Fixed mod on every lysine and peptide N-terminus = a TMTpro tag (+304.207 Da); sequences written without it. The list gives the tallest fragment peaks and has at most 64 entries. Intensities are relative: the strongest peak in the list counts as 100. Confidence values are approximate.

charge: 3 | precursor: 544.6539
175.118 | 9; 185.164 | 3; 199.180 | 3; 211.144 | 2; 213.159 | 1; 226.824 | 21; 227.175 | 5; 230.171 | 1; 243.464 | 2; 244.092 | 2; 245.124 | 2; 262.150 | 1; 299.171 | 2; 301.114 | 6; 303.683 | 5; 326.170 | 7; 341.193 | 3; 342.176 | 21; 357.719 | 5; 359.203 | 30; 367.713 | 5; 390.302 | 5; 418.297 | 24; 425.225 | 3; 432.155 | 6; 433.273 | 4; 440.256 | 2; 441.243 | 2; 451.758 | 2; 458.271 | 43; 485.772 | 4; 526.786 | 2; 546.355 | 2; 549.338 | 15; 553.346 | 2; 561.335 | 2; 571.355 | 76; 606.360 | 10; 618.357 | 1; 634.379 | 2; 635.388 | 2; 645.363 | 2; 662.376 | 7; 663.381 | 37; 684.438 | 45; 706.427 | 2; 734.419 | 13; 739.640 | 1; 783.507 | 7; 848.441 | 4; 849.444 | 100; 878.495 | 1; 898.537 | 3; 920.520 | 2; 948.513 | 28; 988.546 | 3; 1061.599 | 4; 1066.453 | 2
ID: IMGGADVILVPSR
Estimated probability: 99%
Mods: only the fixed ones; Monoisotopic mass: 1630.9401 Da; Error: -0.1 ppm; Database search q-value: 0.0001; Precursor neutral mass: 1630.940 Da
Fragment matches: y1 at 175.12; VI-CO internal at 185.16; IL-CO internal at 199.18; VI internal at 213.16; IL internal at 227.18; GAD internal at 244.09; y2-NH3 at 245.12; y2 at 262.15; GGAD internal at 301.11; y3-H2O at 341.19; y3-NH3 at 342.18; y3 at 359.20; a1 at 390.30; b1 at 418.30; y4-H2O at 440.26; y4-NH3 at 441.24; y4 at 458.27; b2 at 549.34; y5-H2O at 553.35; y5 at 571.36; b3 at 606.36; a4 at 635.39; b4 at 663.38; y6 at 684.44; a5 at 706.43; b5 at 734.42; y7 at 783.51; b6 at 849.44; y8 at 898.54; a7 at 920.52; b7 at 948.51; b8 at 1061.60

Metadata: Proteolysis was carried out with trypsin. Acquisition was done on Orbitrap Fusion Lumos.